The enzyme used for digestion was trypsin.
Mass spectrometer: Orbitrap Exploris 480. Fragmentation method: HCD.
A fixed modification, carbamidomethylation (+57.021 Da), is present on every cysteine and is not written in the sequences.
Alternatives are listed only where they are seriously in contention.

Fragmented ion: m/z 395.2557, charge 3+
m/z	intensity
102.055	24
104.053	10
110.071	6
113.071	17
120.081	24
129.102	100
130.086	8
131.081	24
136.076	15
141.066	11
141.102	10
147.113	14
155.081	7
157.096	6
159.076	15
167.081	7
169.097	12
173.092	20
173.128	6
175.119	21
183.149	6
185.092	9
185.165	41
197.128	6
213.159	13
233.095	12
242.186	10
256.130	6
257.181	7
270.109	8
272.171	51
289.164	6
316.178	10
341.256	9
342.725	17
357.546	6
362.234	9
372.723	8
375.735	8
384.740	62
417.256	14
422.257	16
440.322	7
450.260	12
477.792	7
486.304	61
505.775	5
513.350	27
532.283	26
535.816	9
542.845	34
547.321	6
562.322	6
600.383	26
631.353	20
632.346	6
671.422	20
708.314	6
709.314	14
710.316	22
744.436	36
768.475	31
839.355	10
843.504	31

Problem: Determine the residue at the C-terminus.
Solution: Arginine, R.

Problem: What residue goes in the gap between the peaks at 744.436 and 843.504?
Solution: The match is valine (V): gap 99.068, residue mass 99.068.

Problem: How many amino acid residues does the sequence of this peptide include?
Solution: Length: 10 residues.

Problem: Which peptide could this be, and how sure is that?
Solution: VLKVLVDKNR
How sure: 99%

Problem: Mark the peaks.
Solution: {"y8++": 486.304, "a2": 185.165, "y6": 744.436, "y9++": 542.845, "y7": 843.504, "y4": 532.283, "y1": 175.119, "y5": 631.353, "y7++": 422.257, "y3": 417.256, "b2": 213.159, "y5++": 316.178, "y9+++": 362.234, "b3": 341.256, "y6++": 372.723, "y8-NH3++": 477.792, "b4": 440.322, "y2": 289.164}
Probable co-eluting peptide: GTEMPASPIRK/3 at m/z 396.21, with y1 147.113, b2 159.076, y4 513.350, y5 600.383, y6 671.422, y7 768.475